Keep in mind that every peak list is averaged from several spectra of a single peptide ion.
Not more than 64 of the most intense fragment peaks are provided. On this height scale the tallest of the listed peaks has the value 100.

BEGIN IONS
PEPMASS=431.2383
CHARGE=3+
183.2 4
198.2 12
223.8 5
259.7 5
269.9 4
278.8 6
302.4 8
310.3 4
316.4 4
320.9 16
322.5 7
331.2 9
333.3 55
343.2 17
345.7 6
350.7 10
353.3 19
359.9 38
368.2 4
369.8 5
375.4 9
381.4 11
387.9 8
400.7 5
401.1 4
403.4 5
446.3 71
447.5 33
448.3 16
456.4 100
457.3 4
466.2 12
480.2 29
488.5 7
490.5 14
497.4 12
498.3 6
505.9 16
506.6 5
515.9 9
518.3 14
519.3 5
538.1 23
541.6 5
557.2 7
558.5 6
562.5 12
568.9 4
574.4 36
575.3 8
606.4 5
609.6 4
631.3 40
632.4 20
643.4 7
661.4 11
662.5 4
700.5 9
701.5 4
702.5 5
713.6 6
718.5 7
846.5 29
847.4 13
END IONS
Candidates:
1. E(pyro)GLVHISQIADK: 99%
Mods: cyclisation to pyroglutamate on E1
Formula: C57H94N16O18
Matched intensity: 67%
Backbone bonds with an ion: 9 of 11
Protein: Polyribonucleotide nucleotidyltransferase (pnp, P05055)
Residues the ladder does not order: E1-G2, D11-K12
Annotation:
- b(5)^2, 259.7
- b(6)^2, 316.4
- y(6)^2, 331.2
- y(3), 333.3
- b(7)-H2O^2, 350.7
- a(4), 353.3
- b(7)^2, 359.9
- y(10)^3, 375.4
- b(4), 381.4
- y(7)^2, 387.9
- y(4), 446.3
- y(8)^2, 456.4
- b(9)^2, 480.2
- y(9)^2, 505.9
- b(10)^2, 515.9
- b(5), 518.3
- b(5)+i, 519.3
- y(10)^2, 562.5
- y(5), 574.4
- y(5)+i, 575.3
- b(6), 631.3
- b(6)+i, 632.4
- y(6)-H2O, 643.4
- y(6), 661.4
- y(6)+i, 662.5
- b(7), 718.5
- b(8), 846.5
- b(8)+i, 847.4

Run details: Material from Escherichia coli was analysed. Fragmentation mode: CID. MS2 resolution: low (0.5 m/z tolerance).